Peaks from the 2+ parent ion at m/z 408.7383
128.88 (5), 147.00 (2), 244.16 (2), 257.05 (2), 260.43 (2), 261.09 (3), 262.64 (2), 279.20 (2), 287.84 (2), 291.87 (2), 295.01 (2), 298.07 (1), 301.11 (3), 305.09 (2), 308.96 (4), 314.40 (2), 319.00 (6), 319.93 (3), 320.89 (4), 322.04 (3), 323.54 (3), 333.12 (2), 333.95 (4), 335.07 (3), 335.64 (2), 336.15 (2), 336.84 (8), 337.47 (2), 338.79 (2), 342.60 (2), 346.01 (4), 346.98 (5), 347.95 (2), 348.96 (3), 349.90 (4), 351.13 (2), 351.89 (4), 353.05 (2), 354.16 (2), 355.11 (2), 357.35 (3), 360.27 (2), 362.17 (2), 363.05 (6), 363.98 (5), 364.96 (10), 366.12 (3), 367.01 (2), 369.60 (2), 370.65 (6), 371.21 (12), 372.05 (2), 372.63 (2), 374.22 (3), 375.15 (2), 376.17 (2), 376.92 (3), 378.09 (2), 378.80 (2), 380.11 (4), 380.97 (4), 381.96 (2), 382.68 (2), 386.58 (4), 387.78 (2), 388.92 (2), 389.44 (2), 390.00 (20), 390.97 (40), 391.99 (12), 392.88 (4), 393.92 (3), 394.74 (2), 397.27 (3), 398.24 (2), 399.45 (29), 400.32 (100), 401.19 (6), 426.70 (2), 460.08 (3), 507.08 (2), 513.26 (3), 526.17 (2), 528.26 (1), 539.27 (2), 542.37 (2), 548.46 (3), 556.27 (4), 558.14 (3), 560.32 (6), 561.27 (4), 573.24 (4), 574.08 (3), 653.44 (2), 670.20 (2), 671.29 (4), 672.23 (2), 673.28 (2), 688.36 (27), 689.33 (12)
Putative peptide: KQLGAGSR, 99%
Modified residues: none | Formula: C33H61N13O11 | Precursor error: +0.9 ppm | Share of listed intensity explained: 13% | Backbone bonds with an ion: 3 of 7 | Neutral mass: 815.462 Da | Order taken from the database: L3-G4, A5-R8
Ion assignments: y4 (390.00); y6 (560.32); y7 (688.36); y7 isotope (689.33)

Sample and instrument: Sample: Homo sapiens. Recorded for this sample: material: blood serum; extract: polymeric IgA1 fraction. Proteins were proteolysed with trypsin. The measurements were made on LTQ Orbitrap Velos. Fragment tolerance: 0.5 m/z.